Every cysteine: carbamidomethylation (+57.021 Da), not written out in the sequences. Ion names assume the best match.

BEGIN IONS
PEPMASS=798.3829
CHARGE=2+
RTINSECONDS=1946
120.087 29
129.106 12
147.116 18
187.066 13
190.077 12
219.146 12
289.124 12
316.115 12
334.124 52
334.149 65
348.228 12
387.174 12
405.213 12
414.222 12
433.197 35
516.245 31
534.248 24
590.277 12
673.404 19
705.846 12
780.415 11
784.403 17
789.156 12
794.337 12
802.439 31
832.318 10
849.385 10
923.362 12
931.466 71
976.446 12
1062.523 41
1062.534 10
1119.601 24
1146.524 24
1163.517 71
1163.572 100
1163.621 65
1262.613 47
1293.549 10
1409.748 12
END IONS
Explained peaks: 147.116 (y1), 673.404 (y6), 802.439 (y7), 931.466 (y8), 1062.523 (y9), 1163.572 (y10), 1262.613 (y11), 1409.748 (y12), 187.066 (b2), 334.149 (b3), 433.197 (b4), 534.248 (b5), 794.337 (b7), 923.362 (b8), 1293.549 (b11), 414.222 (y4-NH3), 784.403 (y7-H2O), 1146.524 (y10-NH3), 516.245 (b5-H2O), 405.213 (a4)
Suggested sequence: DAFVTMEELEQGVK 0.99
PTMs: none
Formula: C69H110N16O25S
Monoisotopic mass: 1594.7549 Da
Backbone bonds with an ion: 9 of 13
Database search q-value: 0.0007
Order taken from the database: D1-A2, L9-Q11, G12-V13

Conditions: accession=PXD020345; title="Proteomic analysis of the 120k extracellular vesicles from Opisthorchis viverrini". The sample was prepared from Opisthorchis viverrini. Sample details: material: 120k extracellular vesicles from adult worm excretory/secretory products; medium: RPMI 1640 with 1% glucose; extract: intravesicular cargo proteins (sonication release); fraction: gel slice 2. Proteins were proteolysed with trypsin. Analysis was carried out on TripleTOF 6600.